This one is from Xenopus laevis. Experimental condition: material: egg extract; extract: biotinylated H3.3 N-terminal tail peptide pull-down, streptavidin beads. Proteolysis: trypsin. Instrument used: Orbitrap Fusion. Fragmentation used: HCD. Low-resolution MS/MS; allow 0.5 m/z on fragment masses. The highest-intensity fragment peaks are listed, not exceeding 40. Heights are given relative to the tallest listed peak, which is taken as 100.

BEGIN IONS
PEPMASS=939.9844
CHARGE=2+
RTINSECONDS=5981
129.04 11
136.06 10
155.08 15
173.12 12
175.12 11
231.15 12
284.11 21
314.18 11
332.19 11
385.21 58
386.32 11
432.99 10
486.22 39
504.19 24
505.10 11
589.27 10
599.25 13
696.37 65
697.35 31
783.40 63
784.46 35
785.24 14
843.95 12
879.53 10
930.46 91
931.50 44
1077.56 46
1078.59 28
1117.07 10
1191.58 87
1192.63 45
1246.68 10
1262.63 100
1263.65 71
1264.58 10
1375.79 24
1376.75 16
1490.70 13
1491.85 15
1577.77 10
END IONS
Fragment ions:
- 175.12: y1+ +R
- 385.21: y3+ +PI
- 486.22: y4+ +T
- 696.37: y6+ +PL
- 783.40: y7+ +S
- 930.46: y8+ +F
- 1077.56: y9+ +F
- 1191.58: y10+ +N
- 1262.63: y11+ +A
- 1375.79: y12+ +I
- 1490.70: y13+ +D
- 1577.77: y14+ +S
- 173.12: b2+ +AT
- 504.19: b5+ +ESD
- 155.08: b2-H2O+
- 284.11: b3-H2O+
- 589.27: a6+
- 599.25: y5+ or b6-H2O+
- 386.32: y3+ iso1
- 505.10: b5+ iso1
- 697.35: y6+ iso1
- 784.46: y7+ iso1
- 1078.59: y9+ iso1
- 1192.63: y10+ iso1
- 1263.65: y11+ iso1
- 1376.75: y12+ iso1
Proposed peptides:
1. ATESDIANFFSPLTPIR (prob. 99%)
Modifications: none
Molecular formula: C85H131N21O27
Mass error: +1.0 ppm
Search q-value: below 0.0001
Protein's organism: Xenopus laevis
Residues whose order the peaks leave open: A1-T2, P12-L13, P15-I16